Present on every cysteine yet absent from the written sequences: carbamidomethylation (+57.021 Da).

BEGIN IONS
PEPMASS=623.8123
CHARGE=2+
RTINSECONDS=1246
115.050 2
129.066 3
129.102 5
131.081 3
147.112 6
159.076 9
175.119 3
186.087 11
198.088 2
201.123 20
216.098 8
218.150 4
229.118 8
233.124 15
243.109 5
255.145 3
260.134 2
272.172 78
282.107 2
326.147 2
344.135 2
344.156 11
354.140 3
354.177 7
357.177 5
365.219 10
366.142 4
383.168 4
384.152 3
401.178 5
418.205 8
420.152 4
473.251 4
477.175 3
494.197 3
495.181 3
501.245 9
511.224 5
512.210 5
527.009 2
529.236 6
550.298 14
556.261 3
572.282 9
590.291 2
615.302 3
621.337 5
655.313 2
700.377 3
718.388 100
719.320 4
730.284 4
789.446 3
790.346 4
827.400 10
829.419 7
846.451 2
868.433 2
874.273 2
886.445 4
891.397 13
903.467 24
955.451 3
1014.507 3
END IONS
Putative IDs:
- TGGQGQPAGGAFAK (confidence 0.99)
Mods: none
Molecular formula: C53H83N17O18
Precursor mass error: -0.1 ppm
Share of listed intensity explained: 58%
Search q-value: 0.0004
Taxon: Flavobacterium johnsoniae
Measured neutral mass: 1245.610 Da
Peptide ends: one end was not made by the enzyme
Annotated peaks:
y1 147.112
y2 218.150
y3 365.219
y6 550.298
y7 621.337
y8 718.388
y9 846.451
y10 903.467
b2 159.076
b3 216.098
b4 344.156
b5 401.178
b6 529.236
y1-H2O 129.102
y2-NH3 201.123
y9-NH3 829.419
y10-NH3 886.445
y11-NH3 1014.507
b3-H2O 198.088
b4-H2O 326.147
b5-H2O 383.168
b5-NH3 384.152
b6-H2O 511.224
b6-NH3 512.210
a2 131.081
a6 501.245
p-NH3^2 615.302
int. GG 115.050
int. AG 129.066
int. GQ 186.087
int. GGQ 243.109
int. GQPA 354.177

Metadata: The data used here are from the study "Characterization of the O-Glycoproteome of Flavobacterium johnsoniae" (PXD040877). Sample origin: Flavobacterium johnsoniae UW101. The sample: strain: UW101; extract: SDS-PAGE gel bands, trypsin digest. The digesting enzyme was trypsin. Note that the instrument was Orbitrap Fusion Lumos.